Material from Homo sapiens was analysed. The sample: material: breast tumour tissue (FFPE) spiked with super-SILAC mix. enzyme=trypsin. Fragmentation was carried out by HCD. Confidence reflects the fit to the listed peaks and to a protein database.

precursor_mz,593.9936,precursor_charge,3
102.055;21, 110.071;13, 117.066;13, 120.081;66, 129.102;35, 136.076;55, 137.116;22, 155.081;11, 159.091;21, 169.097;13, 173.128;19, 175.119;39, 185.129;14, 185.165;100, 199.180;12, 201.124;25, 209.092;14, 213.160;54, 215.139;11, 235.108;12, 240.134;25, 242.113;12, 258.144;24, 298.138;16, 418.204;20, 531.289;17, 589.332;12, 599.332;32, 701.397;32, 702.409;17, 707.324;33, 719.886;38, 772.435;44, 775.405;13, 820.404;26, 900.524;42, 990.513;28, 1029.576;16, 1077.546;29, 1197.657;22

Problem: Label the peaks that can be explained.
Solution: y1 +R = 175.12, y4 +AGD = 418.20, y5 +L = 531.29, y7 +GL = 701.40, y8 +A = 772.44, y9 +K = 900.52, y10 +E = 1029.58, y12 +PA = 1197.66, y12^2 = 599.33, y15^2 +PGS = 719.89, b2 +LV = 213.16, y16-18^2 = 775.41, a2 = 185.17, int(PG) = 155.08, int(PA) = 169.10, int(LA) = 185.13, int(EK-18) = 240.13, int(PGS) = 242.11, int(EK) = 258.14, int(PAE) = 298.14, E immonium = 102.06

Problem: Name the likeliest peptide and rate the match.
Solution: LVEPGSPAEKAGLLAGDR
Reliability: firm

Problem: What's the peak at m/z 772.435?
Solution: m/z 772.435 corresponds to y8, i.e. the last 8 residues (AGLLAGDR), charge 1+.

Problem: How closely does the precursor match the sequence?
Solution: Calculation gives m/z 593.9915, hence an error of +3.5 ppm.